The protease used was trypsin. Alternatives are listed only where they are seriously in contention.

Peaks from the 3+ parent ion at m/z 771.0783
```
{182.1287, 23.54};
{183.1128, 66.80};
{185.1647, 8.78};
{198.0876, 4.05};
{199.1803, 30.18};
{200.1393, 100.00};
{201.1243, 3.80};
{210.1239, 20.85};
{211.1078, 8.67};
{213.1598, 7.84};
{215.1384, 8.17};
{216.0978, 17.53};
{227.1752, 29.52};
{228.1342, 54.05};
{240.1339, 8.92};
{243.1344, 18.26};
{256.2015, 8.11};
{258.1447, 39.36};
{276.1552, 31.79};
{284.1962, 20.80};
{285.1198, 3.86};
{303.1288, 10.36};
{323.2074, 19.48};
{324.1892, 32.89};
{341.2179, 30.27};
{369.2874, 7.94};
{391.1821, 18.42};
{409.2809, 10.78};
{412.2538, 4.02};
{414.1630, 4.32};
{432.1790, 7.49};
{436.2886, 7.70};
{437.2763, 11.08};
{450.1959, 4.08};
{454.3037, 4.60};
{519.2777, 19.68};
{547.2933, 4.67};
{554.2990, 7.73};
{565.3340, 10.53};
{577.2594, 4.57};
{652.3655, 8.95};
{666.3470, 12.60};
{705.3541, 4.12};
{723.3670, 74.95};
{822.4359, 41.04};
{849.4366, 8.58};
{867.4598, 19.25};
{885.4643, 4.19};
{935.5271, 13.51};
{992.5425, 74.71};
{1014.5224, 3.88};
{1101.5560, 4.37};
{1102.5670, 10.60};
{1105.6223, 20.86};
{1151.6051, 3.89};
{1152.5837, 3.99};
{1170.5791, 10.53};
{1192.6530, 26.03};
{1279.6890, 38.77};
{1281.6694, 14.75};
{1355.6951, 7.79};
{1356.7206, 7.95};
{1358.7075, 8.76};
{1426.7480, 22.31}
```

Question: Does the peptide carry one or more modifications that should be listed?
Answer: None to report.

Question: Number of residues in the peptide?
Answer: 21 residues long.

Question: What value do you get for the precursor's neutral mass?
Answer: By the relation M = (m/z − 1.00728) × 3, M is 2310.213 Da.

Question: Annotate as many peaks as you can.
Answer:
- 183.1128: SL-H2O internal
- 185.1647: VL-CO internal
- 198.0876: SQ-H2O internal
- 199.1803: LL-CO internal
- 200.1393: a2
- 201.1243: SL internal
- 210.1239: b2-H2O
- 211.1078: b2-NH3
- 213.1598: VL internal
- 215.1384: LE-CO internal
- 216.0978: SQ internal
- 227.1752: LL internal
- 228.1342: b2
- 243.1344: LE internal
- 258.1447: y2-H2O
- 276.1552: y2
- 284.1962: LGL internal
- 285.1198: SSQ-H2O internal
- 303.1288: SSQ internal
- 323.2074: b3-H2O
- 324.1892: b3-NH3
- 341.2179: b3
- 391.1821: y3
- 436.2886: b4-H2O
- 437.2763: b4-NH3
- 450.1959: SSQF internal
- 454.3037: b4
- 519.2777: y4
- 565.3340: b5-H2O
- 652.3655: b6-H2O
- 666.3470: y5
- 705.3541: y6-H2O
- 723.3670: y6
- 822.4359: y7
- 867.4598: b8-H2O
- 885.4643: b8
- 935.5271: y8
- 992.5425: y9
- 1014.5224: b9-H2O
- 1101.5560: b10-H2O
- 1105.6223: y10
- 1192.6530: y11
- 1279.6890: y12
- 1358.7075: b13-H2O
- 1426.7480: y13

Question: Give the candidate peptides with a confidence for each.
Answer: QVLLESSQFSSLGLVGFKDEK - 99%

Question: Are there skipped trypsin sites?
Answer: The missed-cleavage count is 1, with no cut after K18.

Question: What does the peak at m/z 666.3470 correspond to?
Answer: m/z 666.3470 represents y5, namely the last 5 residues (FKDEK), charge 1+.

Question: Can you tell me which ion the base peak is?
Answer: For m/z 200.1393, the assignment is a2: the first 2 residues (QV), charge 1+, minus CO.

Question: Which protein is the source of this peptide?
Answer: Ribonuclease J (rnj, A0ABD6HJD8, Helicobacter pylori), residues 615 to 635.